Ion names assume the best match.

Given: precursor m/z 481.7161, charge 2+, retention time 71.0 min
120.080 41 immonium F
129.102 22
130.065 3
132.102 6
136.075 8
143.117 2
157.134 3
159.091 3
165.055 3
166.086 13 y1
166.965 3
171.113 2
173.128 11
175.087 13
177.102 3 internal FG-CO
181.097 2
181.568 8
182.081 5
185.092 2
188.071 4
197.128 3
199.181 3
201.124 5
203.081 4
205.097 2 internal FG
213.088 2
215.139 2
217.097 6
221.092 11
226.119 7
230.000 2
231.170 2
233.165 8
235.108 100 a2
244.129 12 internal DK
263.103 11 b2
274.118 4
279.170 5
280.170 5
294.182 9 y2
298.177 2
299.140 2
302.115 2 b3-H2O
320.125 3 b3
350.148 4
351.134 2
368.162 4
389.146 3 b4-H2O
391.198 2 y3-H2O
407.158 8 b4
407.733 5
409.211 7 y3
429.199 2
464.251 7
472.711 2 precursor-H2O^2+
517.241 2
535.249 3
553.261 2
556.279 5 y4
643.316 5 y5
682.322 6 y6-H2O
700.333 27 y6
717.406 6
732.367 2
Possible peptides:
- DFGSFDKF, high, 99%
Modified residues: none
Precursor error: -0.5 ppm
Bonds covered: 6 of 7
Source protein: Superoxide dismutase [Mn], mitochondrial (SOD2, P04179)
Residues whose order the peaks leave open: D1-F2

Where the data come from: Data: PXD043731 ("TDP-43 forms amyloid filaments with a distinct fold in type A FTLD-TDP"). Sample from Homo sapiens. Digested with chymotrypsin. Instrument: Orbitrap Eclipse, HCD.